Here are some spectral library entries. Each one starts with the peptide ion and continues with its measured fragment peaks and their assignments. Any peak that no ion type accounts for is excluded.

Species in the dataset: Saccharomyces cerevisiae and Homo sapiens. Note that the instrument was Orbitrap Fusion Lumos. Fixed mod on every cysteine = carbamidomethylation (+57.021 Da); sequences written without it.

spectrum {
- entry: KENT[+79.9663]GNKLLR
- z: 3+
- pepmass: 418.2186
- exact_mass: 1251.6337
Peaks
[175.119, 56] <y_1>,
[288.203, 63] <y_2>,
[344.195, 20] <a_3>,
[385.559, 40] <precursor-H3PO4+++>,
[385.893, 42] <precursor-H3PO4+++ isotope>,
[392.245, 41] <y_7-H3PO4++>,
[401.286, 100] <y_3>,
[449.265, 25] <y_8-H3PO4++>,
[513.787, 34] <y_9-H3PO4++>,
[529.380, 34] <y_4>,
[700.445, 22] <y_6>
}
Chance of being right: 99%